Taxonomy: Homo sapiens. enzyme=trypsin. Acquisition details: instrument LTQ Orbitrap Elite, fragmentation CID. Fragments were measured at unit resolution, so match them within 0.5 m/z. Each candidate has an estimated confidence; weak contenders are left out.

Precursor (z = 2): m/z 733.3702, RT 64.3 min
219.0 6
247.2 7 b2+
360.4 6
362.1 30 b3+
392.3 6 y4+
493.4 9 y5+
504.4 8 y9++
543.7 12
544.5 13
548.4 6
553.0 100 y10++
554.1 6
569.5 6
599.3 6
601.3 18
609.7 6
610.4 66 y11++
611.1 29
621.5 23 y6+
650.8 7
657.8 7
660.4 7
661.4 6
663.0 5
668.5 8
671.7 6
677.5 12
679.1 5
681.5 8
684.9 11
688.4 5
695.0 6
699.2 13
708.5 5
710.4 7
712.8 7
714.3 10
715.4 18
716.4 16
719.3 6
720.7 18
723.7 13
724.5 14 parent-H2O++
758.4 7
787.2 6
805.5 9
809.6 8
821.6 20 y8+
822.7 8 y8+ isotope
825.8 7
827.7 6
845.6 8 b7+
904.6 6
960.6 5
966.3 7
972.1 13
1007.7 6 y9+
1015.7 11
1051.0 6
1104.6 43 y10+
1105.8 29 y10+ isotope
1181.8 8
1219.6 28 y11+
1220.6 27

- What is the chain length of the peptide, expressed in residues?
  Number of residues: 13.

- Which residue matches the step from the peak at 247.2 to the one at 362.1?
  Observed difference: 114.9. Matching residue: aspartate (D). Residue mass: 115.0.

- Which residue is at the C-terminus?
  Lysine, symbol K.

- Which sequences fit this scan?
  FVDPWTVQTSSAK
ID confidence: almost certain, 99%

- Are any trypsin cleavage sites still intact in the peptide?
  Missed sites: 0.